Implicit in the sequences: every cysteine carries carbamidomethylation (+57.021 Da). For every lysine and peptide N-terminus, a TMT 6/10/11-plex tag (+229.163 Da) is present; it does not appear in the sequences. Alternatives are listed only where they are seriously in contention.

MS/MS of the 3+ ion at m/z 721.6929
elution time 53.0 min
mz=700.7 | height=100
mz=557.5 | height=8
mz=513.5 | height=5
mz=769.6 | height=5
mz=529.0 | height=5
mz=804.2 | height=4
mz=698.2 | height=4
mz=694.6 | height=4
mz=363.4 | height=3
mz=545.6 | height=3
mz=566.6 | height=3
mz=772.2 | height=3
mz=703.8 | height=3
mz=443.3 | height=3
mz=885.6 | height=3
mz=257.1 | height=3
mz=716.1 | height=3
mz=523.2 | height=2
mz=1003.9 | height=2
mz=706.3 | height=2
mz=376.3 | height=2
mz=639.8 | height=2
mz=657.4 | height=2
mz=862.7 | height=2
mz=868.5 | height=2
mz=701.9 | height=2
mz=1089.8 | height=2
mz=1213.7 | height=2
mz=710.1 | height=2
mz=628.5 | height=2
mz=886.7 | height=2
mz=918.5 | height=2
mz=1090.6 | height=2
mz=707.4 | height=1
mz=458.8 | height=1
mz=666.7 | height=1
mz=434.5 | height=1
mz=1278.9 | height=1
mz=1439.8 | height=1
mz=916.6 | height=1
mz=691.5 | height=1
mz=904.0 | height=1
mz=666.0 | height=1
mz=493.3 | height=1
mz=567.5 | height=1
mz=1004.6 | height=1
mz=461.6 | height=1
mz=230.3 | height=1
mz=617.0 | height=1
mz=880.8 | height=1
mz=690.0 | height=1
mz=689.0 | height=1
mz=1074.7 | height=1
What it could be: {"VVEPDM[Oxidation]SAGFCPDHK": "very strong, 99%"}
Mods: oxidation on M6
Elemental formula: C88[13C]8H149N21[15N]2O29S2
Calculated mass: 2162.0542 Da
Precursor mass error: +1.2 ppm
Backbone bonds with an ion: 7 of 14
Precursor neutral mass: 2162.057 Da
Fragment ions:
| m/z | ion |
|---|---|
| 363.4 | y4++ |
| 443.3 | y5++ |
| 513.5 | y2 |
| 529.0 | b8-H2O++ |
| 545.6 | y7++ |
| 557.5 | b3 |
| 566.6 | b9++ |
| 698.2 | y10++ |
| 716.1 | precursor-H2O+++ |
| 769.6 | b5 |
| 804.2 | y12++ |
| 885.6 | y5 |
| 886.7 | y5 isotope |
| 1074.7 | b8 |

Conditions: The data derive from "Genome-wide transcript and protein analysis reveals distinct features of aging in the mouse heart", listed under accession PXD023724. Organism: Mus musculus. Experimental condition: strain: Diversity Outbred; material: heart; mixed in run: 10 mice of ages 6, 12 and 18 months, both sexes. Cleaved with trypsin. Spectra from Orbitrap Fusion, fragmentation method CID. Low-resolution MS/MS; allow 0.5 m/z on fragment masses.